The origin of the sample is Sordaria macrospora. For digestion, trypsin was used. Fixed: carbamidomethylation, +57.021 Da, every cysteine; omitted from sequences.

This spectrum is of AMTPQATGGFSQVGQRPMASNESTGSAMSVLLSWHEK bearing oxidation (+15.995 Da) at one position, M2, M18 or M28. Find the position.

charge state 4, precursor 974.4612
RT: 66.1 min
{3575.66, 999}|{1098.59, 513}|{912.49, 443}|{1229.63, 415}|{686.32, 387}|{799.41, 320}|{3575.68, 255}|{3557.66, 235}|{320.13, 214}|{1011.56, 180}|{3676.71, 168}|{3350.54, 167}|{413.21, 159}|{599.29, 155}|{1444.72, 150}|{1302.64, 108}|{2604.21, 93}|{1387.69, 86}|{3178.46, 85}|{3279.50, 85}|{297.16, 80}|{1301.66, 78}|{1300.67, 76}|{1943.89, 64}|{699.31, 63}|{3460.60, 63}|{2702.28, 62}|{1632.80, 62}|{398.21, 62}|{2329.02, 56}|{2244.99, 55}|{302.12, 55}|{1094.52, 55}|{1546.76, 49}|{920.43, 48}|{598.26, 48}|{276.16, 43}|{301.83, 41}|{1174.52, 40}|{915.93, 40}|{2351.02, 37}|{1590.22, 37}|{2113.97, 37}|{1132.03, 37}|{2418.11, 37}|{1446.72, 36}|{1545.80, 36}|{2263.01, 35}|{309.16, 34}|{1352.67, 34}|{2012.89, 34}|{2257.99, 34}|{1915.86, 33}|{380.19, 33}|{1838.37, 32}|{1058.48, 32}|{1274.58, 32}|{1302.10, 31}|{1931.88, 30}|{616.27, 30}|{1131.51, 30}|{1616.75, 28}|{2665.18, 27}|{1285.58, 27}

A fit to b3 at 320.13, y34 at 3575.68 and y35 at 3676.71 is obtained with M2 and not with M18. Ion evidence (b3 at 320.13, y10 at 1229.63 and y34 at 3575.68) fits M2, not M28. M2 bears the modification, and the peptide is AM(ox)TPQATGGFSQVGQRPMASNESTGSAMSVLLSWHEK.

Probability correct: 0.99
Assignments:
y2	276.16
internal PQA	297.16
b3-H2O	302.12
b3	320.13
y3	413.21
b6-H2O	598.26
y4	599.29
b6	616.27
y5	686.32
b7-H2O	699.31
y6	799.41
y7	912.49
y8	1011.56
b21-H2O^2	1058.48
y9	1098.59
y21^2	1131.51
b22^2	1132.03
y10	1229.63
b13-H2O	1274.58
y11	1300.67
y24^2	1302.10
y12	1387.69
y13	1444.72
y14	1545.80
b16-NH3	1616.75
y15	1632.80
b19-NH3	1915.86
b22-H2O	2244.99
b22	2263.01
y22	2418.11
y25	2702.28
y30	3178.46
y31	3279.50
y32	3350.54
y33-H2O	3460.60
y34-H2O	3557.66
y34	3575.68
y35	3676.71